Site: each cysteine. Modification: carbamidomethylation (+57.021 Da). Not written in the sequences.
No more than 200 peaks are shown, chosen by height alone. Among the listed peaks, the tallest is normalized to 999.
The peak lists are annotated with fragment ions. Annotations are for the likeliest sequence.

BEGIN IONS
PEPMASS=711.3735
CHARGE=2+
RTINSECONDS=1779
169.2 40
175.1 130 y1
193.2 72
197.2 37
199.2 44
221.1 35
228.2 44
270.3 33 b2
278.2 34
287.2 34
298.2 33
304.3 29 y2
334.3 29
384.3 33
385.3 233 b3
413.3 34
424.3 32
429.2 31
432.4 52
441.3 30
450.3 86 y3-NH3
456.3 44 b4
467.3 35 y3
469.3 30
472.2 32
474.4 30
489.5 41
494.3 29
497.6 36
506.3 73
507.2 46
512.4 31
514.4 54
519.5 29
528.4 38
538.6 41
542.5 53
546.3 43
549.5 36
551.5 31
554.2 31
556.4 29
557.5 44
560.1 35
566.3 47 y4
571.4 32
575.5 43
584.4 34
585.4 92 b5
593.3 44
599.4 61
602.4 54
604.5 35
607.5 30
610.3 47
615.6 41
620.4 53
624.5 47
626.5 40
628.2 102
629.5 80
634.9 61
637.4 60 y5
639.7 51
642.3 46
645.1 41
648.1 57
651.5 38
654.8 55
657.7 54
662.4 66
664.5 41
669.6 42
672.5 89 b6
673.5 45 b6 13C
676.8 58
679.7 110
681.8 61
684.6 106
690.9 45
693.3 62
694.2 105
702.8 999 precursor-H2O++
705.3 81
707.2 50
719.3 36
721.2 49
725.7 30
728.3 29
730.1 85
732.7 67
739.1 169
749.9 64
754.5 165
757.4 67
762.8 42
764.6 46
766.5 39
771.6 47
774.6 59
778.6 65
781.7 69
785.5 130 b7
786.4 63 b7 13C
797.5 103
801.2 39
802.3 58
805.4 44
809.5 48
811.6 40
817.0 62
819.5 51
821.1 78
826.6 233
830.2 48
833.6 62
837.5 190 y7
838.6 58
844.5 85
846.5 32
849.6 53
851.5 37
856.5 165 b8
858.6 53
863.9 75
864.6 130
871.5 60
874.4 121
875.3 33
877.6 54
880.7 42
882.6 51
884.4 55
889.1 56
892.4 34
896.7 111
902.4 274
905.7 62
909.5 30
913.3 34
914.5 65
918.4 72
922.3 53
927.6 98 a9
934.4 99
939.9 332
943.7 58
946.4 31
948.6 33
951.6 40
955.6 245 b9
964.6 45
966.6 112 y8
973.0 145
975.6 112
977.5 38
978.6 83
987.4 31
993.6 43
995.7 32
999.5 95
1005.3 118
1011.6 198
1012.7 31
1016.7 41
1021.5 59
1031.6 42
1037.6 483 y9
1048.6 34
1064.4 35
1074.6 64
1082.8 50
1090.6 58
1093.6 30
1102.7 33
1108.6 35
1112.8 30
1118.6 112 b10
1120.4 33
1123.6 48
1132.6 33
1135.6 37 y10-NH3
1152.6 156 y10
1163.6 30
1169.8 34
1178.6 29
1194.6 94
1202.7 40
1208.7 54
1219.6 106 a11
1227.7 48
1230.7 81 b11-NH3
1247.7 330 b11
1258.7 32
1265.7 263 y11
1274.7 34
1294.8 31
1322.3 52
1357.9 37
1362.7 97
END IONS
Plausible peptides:
#1 RLDAESLAVYER - 99%
Formula: C61H100N18O21 | Calculated mass: 1420.7310 Da | Bond coverage: 11 of 11 | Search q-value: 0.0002 | Residues the ladder does not order: none

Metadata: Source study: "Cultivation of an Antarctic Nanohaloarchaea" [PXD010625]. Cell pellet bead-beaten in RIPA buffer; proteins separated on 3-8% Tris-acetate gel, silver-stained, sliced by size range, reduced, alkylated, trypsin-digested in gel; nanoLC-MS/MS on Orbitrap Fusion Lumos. Sample conditions: run type: fraction series; organism: Candidatus Nanohaloarchaeum antarcticus with Halorubrum lacusprofundi (enrichment co-culture); material: cells (whole cell protein extract); extract: SDS-PAGE gel slice, in-gel trypsin digest; fraction: gel slice below 52 kDa. Proteolysis was carried out with trypsin. Acquisition instrument: Orbitrap Fusion Lumos. Expect fragment mass errors of up to 0.5 m/z.